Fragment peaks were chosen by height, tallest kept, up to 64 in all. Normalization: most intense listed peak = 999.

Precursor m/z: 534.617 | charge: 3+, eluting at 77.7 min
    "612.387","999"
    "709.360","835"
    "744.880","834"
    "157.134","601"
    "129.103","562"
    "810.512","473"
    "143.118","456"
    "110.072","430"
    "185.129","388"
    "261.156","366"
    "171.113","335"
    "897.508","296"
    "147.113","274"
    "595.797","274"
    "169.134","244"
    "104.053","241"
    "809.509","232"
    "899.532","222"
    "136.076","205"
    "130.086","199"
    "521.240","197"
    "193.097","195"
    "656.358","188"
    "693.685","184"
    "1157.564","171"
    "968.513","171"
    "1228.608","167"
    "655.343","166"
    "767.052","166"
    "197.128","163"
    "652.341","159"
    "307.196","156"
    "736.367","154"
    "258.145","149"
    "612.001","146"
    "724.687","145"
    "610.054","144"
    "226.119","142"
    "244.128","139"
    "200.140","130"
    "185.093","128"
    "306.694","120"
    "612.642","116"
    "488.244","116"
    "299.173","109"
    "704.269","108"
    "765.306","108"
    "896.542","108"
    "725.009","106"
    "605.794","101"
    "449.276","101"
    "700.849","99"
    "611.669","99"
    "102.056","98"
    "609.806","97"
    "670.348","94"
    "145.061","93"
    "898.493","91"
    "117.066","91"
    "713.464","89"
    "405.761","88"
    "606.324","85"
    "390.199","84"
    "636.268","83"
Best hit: IANIGRLVEDMENK, very high, 99%
Modifications: none | Calculated monoisotopic mass: 1600.8243 Da | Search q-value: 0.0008 | Source protein: F-actin-capping protein subunit beta (Capzb, P47757) | Location: 210-223 | Organism: Mus musculus | Precursor neutral mass: 1600.829 Da | Specificity: one end was not made by the enzyme | Order taken from the database: G5-V8
Peak assignments: y1 = 147.113, y2 = 261.156, y3 = 390.199, y4 = 521.240, y5 = 636.268, y6 = 765.306, y10(2+) = 595.797, y11(2+) = 652.341, y12(2+) = 709.360, y13(2+) = 744.880, b2 = 185.129, b3 = 299.173, y1-H2O = 129.103, y1-NH3 = 130.086, y2-NH3 = 244.128, y12-NH3(2+) = 700.849, y13-NH3(2+) = 736.367, a2 = 157.134, imm(E) = 102.056, imm(M) = 104.053

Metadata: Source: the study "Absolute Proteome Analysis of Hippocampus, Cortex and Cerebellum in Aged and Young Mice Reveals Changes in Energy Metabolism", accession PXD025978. This one is from Mus musculus. Conditions of this sample: strain: C57BL/10J; extract: SDS lysate, MED FASP LysC and trypsin digest. Digestion was done with trypsin. Spectra were recorded on Q Exactive HF using HCD fragmentation.